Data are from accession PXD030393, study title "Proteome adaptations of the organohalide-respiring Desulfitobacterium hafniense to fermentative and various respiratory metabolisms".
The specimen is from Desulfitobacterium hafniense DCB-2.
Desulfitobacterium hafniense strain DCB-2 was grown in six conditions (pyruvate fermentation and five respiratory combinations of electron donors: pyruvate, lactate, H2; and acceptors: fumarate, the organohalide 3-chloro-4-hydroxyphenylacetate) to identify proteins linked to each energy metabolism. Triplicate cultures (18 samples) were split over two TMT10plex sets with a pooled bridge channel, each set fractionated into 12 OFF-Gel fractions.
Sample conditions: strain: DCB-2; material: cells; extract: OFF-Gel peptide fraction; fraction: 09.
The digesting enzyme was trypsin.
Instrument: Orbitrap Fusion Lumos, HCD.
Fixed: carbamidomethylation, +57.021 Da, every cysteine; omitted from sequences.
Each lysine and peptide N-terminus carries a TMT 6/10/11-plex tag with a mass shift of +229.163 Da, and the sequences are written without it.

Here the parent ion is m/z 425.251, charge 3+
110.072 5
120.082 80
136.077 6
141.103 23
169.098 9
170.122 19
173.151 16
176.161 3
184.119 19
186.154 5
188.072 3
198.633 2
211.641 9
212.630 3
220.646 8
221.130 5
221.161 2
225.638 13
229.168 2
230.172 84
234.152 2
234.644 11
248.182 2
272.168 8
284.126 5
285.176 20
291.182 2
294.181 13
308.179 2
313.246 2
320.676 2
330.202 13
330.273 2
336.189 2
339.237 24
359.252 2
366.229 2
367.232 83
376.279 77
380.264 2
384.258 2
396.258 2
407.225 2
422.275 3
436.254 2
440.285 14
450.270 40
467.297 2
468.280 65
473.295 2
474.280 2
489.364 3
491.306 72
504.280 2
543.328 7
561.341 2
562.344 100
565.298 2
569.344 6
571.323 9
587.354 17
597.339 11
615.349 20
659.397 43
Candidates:
1. HTFPADK [firm, 99%]
Elemental formula: C53[13C]8H94N12[15N]2O15; Calculated mass: 1272.7232 Da; Explained intensity: 82%; Cleavages seen: 6 of 6; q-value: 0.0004; Organism: Desulfitobacterium hafniense; Precursor neutral mass: 1272.731 Da; Residues whose order the peaks leave open: none
Ion assignments:
mz,ion
110.072,immonium H
120.082,immonium F
141.103,int(PA-CO)
169.098,int(PA)
184.119,b1++
225.638,b2-H2O++
230.172,tag ion
234.644,b2++
284.126,int(PAD)
308.179,b3++
330.202,y4++
339.237,a1
359.252,y1-NH3
367.232,b1
376.279,y1
440.285,a2
450.270,b2-H2O
468.280,b2
473.295,y2-H2O
474.280,y2-NH3
491.306,y2
562.344,y3
587.354,a3
597.339,b3-H2O
615.349,b3
659.397,y4